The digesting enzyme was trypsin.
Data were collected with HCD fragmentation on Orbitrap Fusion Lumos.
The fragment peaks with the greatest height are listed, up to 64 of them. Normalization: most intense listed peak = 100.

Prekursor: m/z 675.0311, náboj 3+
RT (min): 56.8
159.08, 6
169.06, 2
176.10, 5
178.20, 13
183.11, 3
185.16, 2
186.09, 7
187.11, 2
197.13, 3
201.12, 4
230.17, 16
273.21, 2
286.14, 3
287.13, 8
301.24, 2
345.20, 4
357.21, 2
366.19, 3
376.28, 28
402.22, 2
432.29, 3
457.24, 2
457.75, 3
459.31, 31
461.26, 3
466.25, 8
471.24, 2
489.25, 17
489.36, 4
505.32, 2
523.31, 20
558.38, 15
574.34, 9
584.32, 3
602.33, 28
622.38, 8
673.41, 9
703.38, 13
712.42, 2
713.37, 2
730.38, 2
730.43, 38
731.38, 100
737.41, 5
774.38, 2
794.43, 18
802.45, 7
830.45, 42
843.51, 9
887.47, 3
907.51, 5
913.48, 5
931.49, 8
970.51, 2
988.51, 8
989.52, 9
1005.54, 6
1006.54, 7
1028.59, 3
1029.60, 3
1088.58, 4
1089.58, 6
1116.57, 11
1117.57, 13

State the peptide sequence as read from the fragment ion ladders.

The neutral mass of the precursor (m/z 675.0311, 3+) is 2022.071 Da.

y ladder, read from the C-terminal end, beginning with water plus a proton (19.018):
y1 376.28: +357.26 = K(+229.16)
y2 523.31: +147.03 = M(+15.99)
y3 622.38: +99.07 = V
y4 737.41: +115.03 = D
y5 794.43: +57.02 = G
y6 907.51: +113.08 = L/I
Gap from the last y ion to MH+: 1115.57 = an unread stretch

b ladder (N-terminus first), start = proton (1.007):
b1 345.20: +344.19 = D with the terminal +229.16
b2 402.22: +57.02 = G
b3 489.25: +87.03 = S
b4 602.33: +113.08 = L/I
b5 731.38: +129.05 = E
b6 830.45: +99.07 = V
b7 931.49: +101.04 = T
b8 988.51: +57.02 = G
b9 1116.57: +128.06 = Q

Match: [+229.1629]-DGSLEVTGQLGDVM[+15.9949]K[+229.1629], calculated mass 2022.071 Da. These steps cannot tell L from I.

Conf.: 99%
Identified fragments: y1+ at 376.28, y2+ at 523.31, y3+ at 622.38, y4+ at 737.41, y5+ at 794.43, y6+ at 907.51, b1+ at 345.20, b2+ at 402.22, b3+ at 489.25, b4+ at 602.33, b5+ at 731.38, b6+ at 830.45, b7+ at 931.49, b8+ at 988.51, b9+ at 1116.57, y2-CH4SO+ at 459.31, y3-CH4SO+ at 558.38, y4-CH4SO+ at 673.41, y5-CH4SO+ at 730.43, y6-CH4SO+ at 843.51, y8-CH4SO+ at 1028.59, b3-H2O+ at 471.24, b4-H2O+ at 584.32, b5-H2O+ at 713.37, b7-H2O+ at 913.48, b8-H2O+ at 970.51, a3+ at 461.26, a4+ at 574.34, a5+ at 703.38, a6+ at 802.45, a9+ at 1088.58, int. TG at 159.08, int. SL-H2O at 183.11, int. GQ at 186.09, int. SL at 201.12, int. LGD at 286.14, int. TGQ at 287.13, tag ion at 230.17, b8+ M+1 at 989.52, y8-CH4SO+ M+1 at 1029.60, b9+ M+1 at 1117.57